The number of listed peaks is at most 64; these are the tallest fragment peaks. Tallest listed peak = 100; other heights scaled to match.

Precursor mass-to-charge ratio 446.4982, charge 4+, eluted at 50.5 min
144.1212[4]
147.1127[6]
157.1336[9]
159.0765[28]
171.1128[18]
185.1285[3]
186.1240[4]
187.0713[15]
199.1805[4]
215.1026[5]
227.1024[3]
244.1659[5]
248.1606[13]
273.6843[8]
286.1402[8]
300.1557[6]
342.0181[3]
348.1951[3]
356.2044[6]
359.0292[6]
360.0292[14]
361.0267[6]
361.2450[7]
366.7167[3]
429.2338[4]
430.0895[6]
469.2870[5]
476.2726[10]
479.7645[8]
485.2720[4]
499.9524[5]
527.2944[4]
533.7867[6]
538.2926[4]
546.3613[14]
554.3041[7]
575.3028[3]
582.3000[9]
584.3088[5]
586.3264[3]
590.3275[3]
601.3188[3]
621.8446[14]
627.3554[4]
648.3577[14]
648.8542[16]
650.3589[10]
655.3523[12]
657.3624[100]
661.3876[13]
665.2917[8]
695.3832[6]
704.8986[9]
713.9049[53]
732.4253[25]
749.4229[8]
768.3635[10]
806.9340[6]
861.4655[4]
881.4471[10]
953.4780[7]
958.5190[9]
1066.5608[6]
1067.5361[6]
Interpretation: AVDAIARQPEADGKITK
Posterior probability: 99%
Modified residues: none; Formula: C76H131N23O26; Theoretical neutral mass: 1781.9636 Da; Observed mass: 1781.964 Da; Order not shown by the fragments: A1-V2, R7-Q8, G13-K14
Fragment annotation: 147.1127 y(1) | 248.1606 y(2) | 361.2450 y(3) | 546.3613 y(5) | 273.6843 y(5)(2+) | 661.3876 y(6) | 732.4253 y(7) | 366.7167 y(7)(2+) | 861.4655 y(8) | 958.5190 y(9) | 479.7645 y(9)(2+) | 621.8446 y(11)(2+) | 657.3624 y(12)(2+) | 713.9049 y(13)(2+) | 476.2726 y(13)(3+) | 749.4229 y(14)(2+) | 499.9524 y(14)(3+) | 806.9340 y(15)(2+) | 538.2926 y(15)(3+) | 171.1128 b(2) | 286.1402 b(3) | 648.3577 y(12)-H2O(2+) | 648.8542 y(12)-NH3(2+) | 704.8986 y(13)-H2O(2+) | 157.1336 internal-AI-CO | 159.0765 internal-DA-CO | 185.1285 internal-AI | 186.1240 internal-GK | 187.0713 internal-DA | 215.1026 internal-VD | 227.1024 internal-PE | 300.1557 internal-DAI | 356.2044 internal-ARQ | 469.2870 internal-IARQ

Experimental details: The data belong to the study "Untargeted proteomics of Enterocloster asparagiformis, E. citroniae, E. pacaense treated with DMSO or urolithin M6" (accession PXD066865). Sample details: material: cell lysate; treatment: vehicle (DMSO); time: 4 h. Digest: trypsin. The data come from Orbitrap Fusion.